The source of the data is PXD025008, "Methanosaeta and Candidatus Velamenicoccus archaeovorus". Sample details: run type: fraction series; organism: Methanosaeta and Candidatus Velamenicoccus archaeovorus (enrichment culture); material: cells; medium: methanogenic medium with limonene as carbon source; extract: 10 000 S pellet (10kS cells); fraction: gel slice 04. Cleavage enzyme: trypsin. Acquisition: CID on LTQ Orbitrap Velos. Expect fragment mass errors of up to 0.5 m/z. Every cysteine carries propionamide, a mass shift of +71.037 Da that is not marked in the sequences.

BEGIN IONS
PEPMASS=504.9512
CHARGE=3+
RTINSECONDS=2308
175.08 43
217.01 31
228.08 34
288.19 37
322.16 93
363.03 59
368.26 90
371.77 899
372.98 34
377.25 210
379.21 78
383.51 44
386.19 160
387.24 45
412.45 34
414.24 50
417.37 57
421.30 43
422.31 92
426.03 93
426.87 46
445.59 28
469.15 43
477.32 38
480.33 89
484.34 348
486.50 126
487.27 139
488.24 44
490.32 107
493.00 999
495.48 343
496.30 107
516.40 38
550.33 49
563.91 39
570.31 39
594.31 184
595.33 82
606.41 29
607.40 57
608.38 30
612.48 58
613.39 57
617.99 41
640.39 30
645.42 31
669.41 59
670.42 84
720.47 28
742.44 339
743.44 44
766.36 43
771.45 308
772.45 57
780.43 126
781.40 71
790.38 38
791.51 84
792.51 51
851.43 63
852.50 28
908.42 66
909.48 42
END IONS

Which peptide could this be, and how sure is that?
IREGLTTPEEVLR
ID confidence: high

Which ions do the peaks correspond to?
175.08 [y1], 288.19 [y2], 516.40 [y4], 645.42 [y5], 742.44 [y6], 371.77 [y6++], 422.31 [y7++], 670.42 [b6], 771.45 [b7], 386.19 [b7++], 563.91 [b10++], 377.25 [b7-H2O++], 426.03 [b8-H2O++], 490.32 [b9-H2O++], 743.44 [y6 iso1], 772.45 [b7 iso1]